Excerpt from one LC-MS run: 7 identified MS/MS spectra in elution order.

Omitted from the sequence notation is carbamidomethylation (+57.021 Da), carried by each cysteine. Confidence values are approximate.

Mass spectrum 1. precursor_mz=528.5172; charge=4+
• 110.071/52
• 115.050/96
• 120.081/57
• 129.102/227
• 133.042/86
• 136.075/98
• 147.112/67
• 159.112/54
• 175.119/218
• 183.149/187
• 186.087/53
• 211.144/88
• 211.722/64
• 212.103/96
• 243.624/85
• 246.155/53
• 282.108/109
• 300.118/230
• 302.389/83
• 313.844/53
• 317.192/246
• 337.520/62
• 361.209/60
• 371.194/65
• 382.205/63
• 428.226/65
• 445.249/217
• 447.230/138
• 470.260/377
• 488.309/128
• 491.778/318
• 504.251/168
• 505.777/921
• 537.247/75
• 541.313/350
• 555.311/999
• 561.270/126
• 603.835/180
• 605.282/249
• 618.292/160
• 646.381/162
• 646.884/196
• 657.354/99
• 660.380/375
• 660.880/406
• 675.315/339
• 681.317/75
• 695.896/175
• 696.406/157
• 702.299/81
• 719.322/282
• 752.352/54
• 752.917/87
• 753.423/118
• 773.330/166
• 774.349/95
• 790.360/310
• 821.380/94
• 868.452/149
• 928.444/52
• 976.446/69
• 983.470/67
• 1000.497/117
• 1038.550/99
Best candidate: IKTDGAAPNVAPSDVGGGGGTNR, probable, 90%
Modifications: none | Theoretical neutral mass: 2110.0403 Da | Mass error: -0.3 ppm | Bond coverage: 10 of 22 | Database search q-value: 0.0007 | Observed mass: 2110.040 Da | Residues the ladder does not order: I1-A7, P8-N9, V10-A11, S13-V15, G20-N22
Peak annotations: y1 at 175.119, y5-H2O++ at 243.624, PSD-H2O internal at 282.108, PSD internal at 300.118, APNV internal at 382.205, y4 at 447.230, y5 at 504.251, y12++ at 537.247, y6 at 561.270, y7 at 618.292, b7 at 657.354, y8 at 675.315, b9 at 868.452, y11 at 976.446, b11 at 1038.550
Likely co-fragmented peptide: RRQEQIQAVPIANCQAAR, charge 4, m/z 528.03; its peaks: y2 at 246.155, y3 at 317.192, y4 at 445.249, y5 at 605.282, y6 at 719.322, y7 at 790.360, y9 at 1000.497

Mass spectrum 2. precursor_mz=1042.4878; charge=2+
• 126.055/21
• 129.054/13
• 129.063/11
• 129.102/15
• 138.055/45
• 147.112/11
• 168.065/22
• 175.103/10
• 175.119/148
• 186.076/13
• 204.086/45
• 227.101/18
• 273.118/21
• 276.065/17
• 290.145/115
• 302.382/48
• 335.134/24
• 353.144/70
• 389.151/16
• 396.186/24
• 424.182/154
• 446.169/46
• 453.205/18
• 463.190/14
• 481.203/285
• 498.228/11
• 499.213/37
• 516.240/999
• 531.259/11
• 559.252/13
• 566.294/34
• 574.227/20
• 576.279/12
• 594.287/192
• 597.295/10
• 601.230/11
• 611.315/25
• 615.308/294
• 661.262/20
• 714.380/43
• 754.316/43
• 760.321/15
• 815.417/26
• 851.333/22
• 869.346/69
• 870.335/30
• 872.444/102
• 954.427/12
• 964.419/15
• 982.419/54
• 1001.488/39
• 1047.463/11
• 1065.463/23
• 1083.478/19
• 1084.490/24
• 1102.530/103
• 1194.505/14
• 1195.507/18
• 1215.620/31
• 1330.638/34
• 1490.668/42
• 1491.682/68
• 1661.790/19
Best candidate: [-17.0265]-QPSGAGLCDITEGTVVPEDR, confident, 99%
Modifications: cyclisation to pyroglutamate on the N-terminus | Theoretical neutral mass: 2082.9528 Da | Mass error: +4.0 ppm | Bond coverage: 15 of 19 | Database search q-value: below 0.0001 | Observed mass: 2082.961 Da | Residues the ladder does not order: Q1-G4, P17-E18
Peak annotations: GA internal at 129.063, y1 at 175.119, PE internal at 227.101, y2-NH3 at 273.118, CD internal at 276.065, y2 at 290.145, b4-H2O at 335.134, b4 at 353.144, LCD internal at 389.151, a5 at 396.186, b5 at 424.182, GLCD internal at 446.169, a6 at 453.205, b6-H2O at 463.190, b6 at 481.203, y4-H2O at 498.228, y4-NH3 at 499.213, y4 at 516.240, a7 at 566.294, b7-H2O at 576.279, b7 at 594.287, y5-H2O at 597.295, y5 at 615.308, y6 at 714.380, b8 at 754.316, y7 at 815.417, b9-H2O at 851.333, b9 at 869.346, b9 isotope at 870.335, y8 at 872.444, a10 at 954.427, b10-H2O at 964.419, b10 at 982.419, y9 at 1001.488, b11-H2O at 1065.463, b11 at 1083.478, b11 isotope at 1084.490, y10 at 1102.530, b12-H2O at 1194.505, b12-H2O isotope at 1195.507, y11 at 1215.620, y12 at 1330.638, y13 at 1490.668, y13 isotope at 1491.682

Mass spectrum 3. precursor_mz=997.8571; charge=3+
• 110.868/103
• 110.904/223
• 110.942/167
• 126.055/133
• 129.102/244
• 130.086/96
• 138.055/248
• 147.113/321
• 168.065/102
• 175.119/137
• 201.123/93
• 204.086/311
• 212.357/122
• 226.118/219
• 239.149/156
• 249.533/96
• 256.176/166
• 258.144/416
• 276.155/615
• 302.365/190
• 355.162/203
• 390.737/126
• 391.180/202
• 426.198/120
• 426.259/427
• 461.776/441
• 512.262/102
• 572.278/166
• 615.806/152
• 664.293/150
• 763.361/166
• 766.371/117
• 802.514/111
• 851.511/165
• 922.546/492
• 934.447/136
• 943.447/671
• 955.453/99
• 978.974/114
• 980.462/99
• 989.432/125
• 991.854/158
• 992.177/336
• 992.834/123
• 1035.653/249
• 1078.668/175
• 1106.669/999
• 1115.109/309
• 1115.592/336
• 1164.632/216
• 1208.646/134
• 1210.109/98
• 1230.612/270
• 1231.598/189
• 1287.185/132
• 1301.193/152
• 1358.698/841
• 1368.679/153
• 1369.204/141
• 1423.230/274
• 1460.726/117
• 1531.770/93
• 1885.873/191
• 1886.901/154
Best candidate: VRPGSVLAAALAPQEATEPVRDVSWDEK, confident, 99%
Modifications: none | Theoretical neutral mass: 2990.5461 Da | Mass error: +1.1 ppm | Bond coverage: 13 of 27 | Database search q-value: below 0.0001 | Observed mass: 2990.549 Da | Residues the ladder does not order: V1-R2, P3-A8, P13-E15, A16-E18, P19-D22, S24-W25
Peak annotations: y1-H2O at 129.102, y1-NH3 at 130.086, y1 at 147.113, PQ internal at 226.118, b2-NH3 at 239.149, b2 at 256.176, y2-H2O at 258.144, y2 at 276.155, PQE internal at 355.162, b8++ at 390.737, y3 at 391.180, APQE internal at 426.198, b9++ at 426.259, b10++ at 461.776, y10++ at 615.806, y5 at 664.293, y6 at 763.361, y13++ at 766.371, b9 at 851.511, b10 at 922.546, y16-H2O++ at 934.447, y16++ at 943.447, y17++ at 978.974, p-H2O+++ at 991.854, p-NH3+++ at 992.177, a12 at 1078.668, b12 at 1106.669, b22++ at 1115.109, b23++ at 1164.632, y10 at 1230.612, y10 isotope at 1231.598, b25++ at 1301.193, b26++ at 1358.698, y26++ at 1368.679, y26++ isotope at 1369.204, b27++ at 1423.230, y16 at 1885.873, y16 isotope at 1886.901

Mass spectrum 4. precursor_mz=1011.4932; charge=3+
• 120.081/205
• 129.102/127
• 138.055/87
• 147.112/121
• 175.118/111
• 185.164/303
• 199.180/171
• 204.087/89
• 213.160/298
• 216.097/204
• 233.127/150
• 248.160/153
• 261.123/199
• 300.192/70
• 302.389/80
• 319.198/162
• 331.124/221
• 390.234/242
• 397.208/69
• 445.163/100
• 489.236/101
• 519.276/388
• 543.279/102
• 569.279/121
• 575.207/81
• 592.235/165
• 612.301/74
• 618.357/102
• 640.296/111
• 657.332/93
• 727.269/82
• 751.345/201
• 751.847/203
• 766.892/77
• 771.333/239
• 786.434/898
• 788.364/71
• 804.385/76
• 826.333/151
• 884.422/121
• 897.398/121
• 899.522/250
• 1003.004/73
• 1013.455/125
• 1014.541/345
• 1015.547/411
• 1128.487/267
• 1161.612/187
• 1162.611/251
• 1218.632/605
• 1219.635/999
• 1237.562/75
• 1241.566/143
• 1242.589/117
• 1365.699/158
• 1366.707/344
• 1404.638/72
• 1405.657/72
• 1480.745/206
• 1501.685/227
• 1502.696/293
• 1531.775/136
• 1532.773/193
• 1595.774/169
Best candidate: LIKDHLFEESTFAPYIDELSDEQHR, probable, 90%
Modifications: none | Theoretical neutral mass: 3031.4563 Da | Mass error: +0.5 ppm | Bond coverage: 10 of 24 | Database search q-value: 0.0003 | Observed mass: 3031.458 Da | Residues the ladder does not order: L1-T11, F12-A13, S20-D21, E22-H24
Peak annotations: Imm-F at 120.081, y1 at 175.118, a2 at 199.180, y4 at 569.279, b11++ at 657.332, y12++ at 751.345, y12++ isotope at 751.847, y6 at 771.333, y7 at 884.422, y8 at 1013.455, y9 at 1128.487, y10 at 1241.566, y10 isotope at 1242.589, y11 at 1404.638, y11 isotope at 1405.657, y12 at 1501.685, y12 isotope at 1502.696, b13 at 1531.775, b13 isotope at 1532.773
Likely co-fragmented peptide: LVSQDNFGFDLPAVEAATK, charge 2, m/z 1011.51; its peaks: y1 at 147.112, b2 at 213.160, y2 at 248.160, b3 at 300.192, y3 at 319.198, y4 at 390.234, y5 at 519.276, b5 at 543.279, y8 at 786.434, b7 at 804.385, y9 at 899.522, y10 at 1014.541, y11 at 1161.612, y12 at 1218.632, y13 at 1365.699

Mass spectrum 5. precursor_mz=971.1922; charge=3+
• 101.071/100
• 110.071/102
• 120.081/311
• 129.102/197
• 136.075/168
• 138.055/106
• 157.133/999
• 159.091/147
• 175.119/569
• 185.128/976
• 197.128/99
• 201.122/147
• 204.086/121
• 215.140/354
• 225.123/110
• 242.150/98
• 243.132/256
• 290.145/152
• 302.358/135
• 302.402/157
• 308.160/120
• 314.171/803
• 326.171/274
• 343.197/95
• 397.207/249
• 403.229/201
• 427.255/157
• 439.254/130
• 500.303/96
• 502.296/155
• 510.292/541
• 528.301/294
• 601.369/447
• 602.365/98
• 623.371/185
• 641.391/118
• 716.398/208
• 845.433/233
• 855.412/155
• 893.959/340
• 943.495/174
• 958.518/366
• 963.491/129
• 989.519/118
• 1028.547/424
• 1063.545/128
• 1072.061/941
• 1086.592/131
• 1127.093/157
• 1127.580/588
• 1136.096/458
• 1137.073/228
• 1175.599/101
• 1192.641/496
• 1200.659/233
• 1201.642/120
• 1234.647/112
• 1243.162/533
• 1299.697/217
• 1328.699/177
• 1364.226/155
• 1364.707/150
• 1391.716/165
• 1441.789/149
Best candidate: AIELTLQSLGVSEELQNKLEDVVIDR, confident, 99%
Modifications: none | Theoretical neutral mass: 2910.5550 Da | Mass error: -0.1 ppm | Bond coverage: 20 of 25 | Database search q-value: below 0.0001 | Observed mass: 2910.555 Da | Residues the ladder does not order: A1-I2, L9-G10, S12-E14, N17-K18
Peak annotations: Imm-Q at 101.071, a2 at 157.133, y1 at 175.119, b2 at 185.128, LT-H2O internal at 197.128, SL internal at 201.122, LT internal at 215.140, IE-H2O internal at 225.123, LQ internal at 242.150, IE internal at 243.132, y2 at 290.145, b3 at 314.171, TLQ internal at 343.197, y3 at 403.229, b4 at 427.255, a5 at 500.303, y4 at 502.296, b5-H2O at 510.292, b5 at 528.301, y5 at 601.369, y5 isotope at 602.365, b6-H2O at 623.371, b6 at 641.391, y6 at 716.398, y7 at 845.433, y15++ at 893.959, y16++ at 943.495, y8 at 958.518, y17-NH3++ at 963.491, y18++ at 1028.547, y19-NH3++ at 1063.545, y19++ at 1072.061, y20-H2O++ at 1127.093, y20-NH3++ at 1127.580, y20++ at 1136.096, y21++ at 1192.641, y10 at 1200.659, y22-NH3++ at 1234.647, y22++ at 1243.162, y23++ at 1299.697, y11 at 1328.699, y24++ at 1364.226, y24++ isotope at 1364.707, y12 at 1441.789

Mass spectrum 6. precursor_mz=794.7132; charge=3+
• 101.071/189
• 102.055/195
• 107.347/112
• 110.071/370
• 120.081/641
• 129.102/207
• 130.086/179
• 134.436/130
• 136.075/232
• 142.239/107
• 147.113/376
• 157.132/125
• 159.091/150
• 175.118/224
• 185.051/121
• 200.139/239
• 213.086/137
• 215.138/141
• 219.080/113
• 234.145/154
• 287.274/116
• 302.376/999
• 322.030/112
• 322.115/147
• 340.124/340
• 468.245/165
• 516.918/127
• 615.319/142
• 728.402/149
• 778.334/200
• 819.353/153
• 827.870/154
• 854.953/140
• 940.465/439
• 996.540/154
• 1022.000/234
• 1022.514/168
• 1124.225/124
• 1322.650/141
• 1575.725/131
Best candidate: SDHYFMDRDFLQVIFSFSK, probable, 90%
Modifications: none | Theoretical neutral mass: 2381.1151 Da | Mass error: +1.1 ppm | Bond coverage: 8 of 18 | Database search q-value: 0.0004 | Observed mass: 2381.118 Da | Residues the ladder does not order: S1-H3, F5-Q12, S16-F17
Peak annotations: Imm-Q at 101.071, Imm-H at 110.071, Imm-F at 120.081, y1-H2O at 129.102, y1-NH3 at 130.086, Imm-Y at 136.075, y1 at 147.113, y2 at 234.145, b3-H2O at 322.115, b3 at 340.124, y4 at 468.245, y5 at 615.319, y6 at 728.402, b12++ at 778.334, b13-NH3++ at 819.353, b13++ at 827.870, y15++ at 940.465, y16++ at 1022.000, y16++ isotope at 1022.514

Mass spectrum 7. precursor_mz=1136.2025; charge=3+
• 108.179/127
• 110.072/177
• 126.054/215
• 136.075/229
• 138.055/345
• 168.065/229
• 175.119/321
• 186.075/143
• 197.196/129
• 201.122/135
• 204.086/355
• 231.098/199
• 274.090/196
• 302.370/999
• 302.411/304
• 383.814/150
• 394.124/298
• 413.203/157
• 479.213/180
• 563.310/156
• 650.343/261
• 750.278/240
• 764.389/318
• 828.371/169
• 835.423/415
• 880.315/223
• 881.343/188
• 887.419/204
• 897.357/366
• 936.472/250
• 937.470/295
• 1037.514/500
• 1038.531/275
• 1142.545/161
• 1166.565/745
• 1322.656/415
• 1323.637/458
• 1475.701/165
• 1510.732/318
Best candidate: YDDIENFPLSDLMTEISTGVETTANSSTSLR, probable, 90%
Modifications: none | Theoretical neutral mass: 3405.5770 Da | Mass error: +2.6 ppm | Bond coverage: 13 of 30 | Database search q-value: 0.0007 | Observed mass: 3405.586 Da | Residues the ladder does not order: Y1-D3, I4-N6, P8-I16, S17-T18, G19-V20, S27-L30
Peak annotations: Imm-Y at 136.075, y1 at 175.119, LS internal at 201.122, TE internal at 231.098, b3 at 394.124, PLSD internal at 413.203, y5 at 563.310, y6 at 650.343, b6 at 750.278, y7 at 764.389, y8 at 835.423, b7 at 897.357, y9 at 936.472, y9 isotope at 937.470, y10 at 1037.514, y10 isotope at 1038.531, y11 at 1166.565, y13 at 1322.656, y13 isotope at 1323.637, y15 at 1510.732

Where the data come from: The study's record names Mus musculus and Rattus norvegicus. Sample conditions: material: brain membrane fraction; treatment: none (input membranes); method: Q Exactive HF-X, HCD top25. The sample was digested using trypsin. Fragmented by HCD.